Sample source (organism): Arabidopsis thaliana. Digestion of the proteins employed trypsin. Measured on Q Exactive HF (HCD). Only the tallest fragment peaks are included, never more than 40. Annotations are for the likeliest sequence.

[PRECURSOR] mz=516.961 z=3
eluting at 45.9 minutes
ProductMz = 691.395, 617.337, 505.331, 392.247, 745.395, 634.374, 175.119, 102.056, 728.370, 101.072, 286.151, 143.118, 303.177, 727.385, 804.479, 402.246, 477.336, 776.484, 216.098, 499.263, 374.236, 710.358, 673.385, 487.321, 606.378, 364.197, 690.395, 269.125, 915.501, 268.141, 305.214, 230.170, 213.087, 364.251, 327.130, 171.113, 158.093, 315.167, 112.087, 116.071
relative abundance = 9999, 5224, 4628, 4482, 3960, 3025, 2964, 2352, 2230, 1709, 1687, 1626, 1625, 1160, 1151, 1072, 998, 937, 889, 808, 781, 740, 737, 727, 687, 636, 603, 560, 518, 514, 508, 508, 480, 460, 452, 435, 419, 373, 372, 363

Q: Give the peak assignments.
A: {"175.119": "y1 +R", "303.177": "y2 +Q", "402.246": "y3 +V", "617.337": "y5 +TN", "745.395": "y6 +Q", "915.501": "y8 +GL", "392.247": "b1 +(tmtpro)-S", "505.331": "b2 +L", "634.374": "b3 +E", "691.395": "b4 +G", "804.479": "b5 +L", "158.093": "y1-NH3", "286.151": "y2-NH3", "499.263": "y4-NH3", "727.385": "y6-H2O", "728.370": "y6-NH3", "364.197": "y6-H2O²⁺", "487.321": "b2-H2O", "673.385": "b4-H2O", "364.251": "a1", "477.336": "a2", "606.378": "a3", "776.484": "a5", "143.118": "internal GL-CO", "171.113": "internal GL", "216.098": "internal TN", "315.167": "internal TNV", "101.072": "imm Q", "102.056": "imm E", "112.087": "imm R-NH3", "305.214": "whole tag"}

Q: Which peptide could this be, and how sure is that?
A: (tmtpro)-SLEGLQTNVQR
Assignment confidence: 0.99

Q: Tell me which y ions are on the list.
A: y1, y2, y3, y5, y6 and y8.

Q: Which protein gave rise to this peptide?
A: Large ribosomal subunit protein eL13z (RPL13B, P41127), residues 104 to 114 (not unique: other genes encoding it, 2).

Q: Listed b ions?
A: b1, b2, b3, b4 and b5.

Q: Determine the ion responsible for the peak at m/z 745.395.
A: Assignment for m/z 745.395: y6, i.e. the last 6 residues (QTNVQR), charge 1+.